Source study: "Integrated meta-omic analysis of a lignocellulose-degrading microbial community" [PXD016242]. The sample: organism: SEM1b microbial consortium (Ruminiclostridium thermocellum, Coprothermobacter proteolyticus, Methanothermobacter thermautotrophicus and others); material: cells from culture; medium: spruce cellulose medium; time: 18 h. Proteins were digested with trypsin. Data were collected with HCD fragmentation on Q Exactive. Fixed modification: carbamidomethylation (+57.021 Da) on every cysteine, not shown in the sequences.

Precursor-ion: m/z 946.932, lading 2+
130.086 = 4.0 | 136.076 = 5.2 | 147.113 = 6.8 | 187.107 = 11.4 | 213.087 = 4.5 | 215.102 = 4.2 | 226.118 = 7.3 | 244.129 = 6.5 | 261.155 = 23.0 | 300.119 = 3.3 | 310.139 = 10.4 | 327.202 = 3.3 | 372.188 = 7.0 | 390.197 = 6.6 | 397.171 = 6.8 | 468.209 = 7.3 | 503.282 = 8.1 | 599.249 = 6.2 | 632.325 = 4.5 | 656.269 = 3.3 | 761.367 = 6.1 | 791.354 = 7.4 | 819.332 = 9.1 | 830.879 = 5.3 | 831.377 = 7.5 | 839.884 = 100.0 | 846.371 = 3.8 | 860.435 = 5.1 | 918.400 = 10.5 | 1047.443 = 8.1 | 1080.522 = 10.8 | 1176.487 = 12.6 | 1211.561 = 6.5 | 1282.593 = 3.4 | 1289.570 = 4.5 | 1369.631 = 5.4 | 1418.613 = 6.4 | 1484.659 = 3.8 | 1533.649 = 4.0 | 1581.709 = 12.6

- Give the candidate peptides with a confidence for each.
  DVPPDSAMGYVEELENK (99%)

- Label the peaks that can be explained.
  130.086: y1-NH3
136.076: imm Y
147.113: y1
187.107: a2
213.087: int PD
215.102: b2
244.129: y2-NH3
261.155: y2
300.119: int PDS
310.139: int PPD
372.188: y3-H2O
390.197: y3
397.171: int PPDS
468.209: int PPDSA
503.282: y4
599.249: int PPDSAM
632.325: y5
761.367: y6
791.354: y14²⁺
830.879: y15-H2O²⁺
831.377: y15-NH3²⁺
839.884: y15²⁺
860.435: y7
1080.522: y9
1211.561: y10
1282.593: y11
1369.631: y12
1484.659: y13
1581.709: y14

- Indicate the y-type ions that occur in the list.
  y1, y2, y3, y4, y5, y6, y7, y9, y10, y11, y12, y13, y14 and y15.

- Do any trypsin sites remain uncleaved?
  No.

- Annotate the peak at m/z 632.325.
  m/z 632.325 is due to y5, that is, the last 5 residues (ELENK), charge 1+.

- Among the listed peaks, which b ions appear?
  b2.